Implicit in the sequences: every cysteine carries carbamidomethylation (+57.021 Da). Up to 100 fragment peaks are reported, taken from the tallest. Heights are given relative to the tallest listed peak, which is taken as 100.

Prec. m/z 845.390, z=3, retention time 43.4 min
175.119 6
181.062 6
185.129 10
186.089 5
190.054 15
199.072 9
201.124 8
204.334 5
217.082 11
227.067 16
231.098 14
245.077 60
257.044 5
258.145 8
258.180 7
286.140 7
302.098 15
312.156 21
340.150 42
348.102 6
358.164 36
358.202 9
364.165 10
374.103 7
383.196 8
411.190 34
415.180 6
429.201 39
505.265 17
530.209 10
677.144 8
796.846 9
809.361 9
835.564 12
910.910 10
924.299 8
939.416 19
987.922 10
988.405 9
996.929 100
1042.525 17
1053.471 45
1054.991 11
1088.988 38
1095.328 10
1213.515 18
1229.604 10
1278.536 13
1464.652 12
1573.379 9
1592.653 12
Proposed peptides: {"EDIAIN[+0.9840]GEVEGKEEEEQETQEK": "90%"}
Chemical formula: C103H164N26O48
Theoretical neutral mass: 2533.1191 Da
Backbone bonds with an ion: 9 of 21
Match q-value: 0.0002
Protein match: Neurofilament medium polypeptide (Nefm, P08553)
Protein positions: 730-751
Species: Mus musculus
Neutral mass: 2533.148 Da
Order not shown by the fragments: E1-D2, E8-V9, E10-K12, E13-E18, T19-K22
Peak annotations:
505.265	y4
1278.536	y10
796.846	y13^2+
910.910	y15^2+
939.416	y16^2+
996.929	y17^2+
1053.471	y18^2+
1088.988	y19^2+
245.077	b2
358.164	b3
429.201	b4
258.145	y2-H2O
987.922	y17-H2O^2+
988.405	y17-NH3^2+
227.067	b2-H2O
340.150	b3-H2O
411.190	b4-H2O
217.082	a2
185.129	internal IA
231.098	internal ET
286.140	internal IN[+0.9840]G
302.098	internal N[+0.9840]GE
415.180	internal IN[+0.9840]GE

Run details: Material from Mus musculus was analysed. Sample conditions: material: brain tryptic digest; dose: 100 ng peptide injected. Digestion enzyme: trypsin. These are HCD spectra acquired on Q Exactive.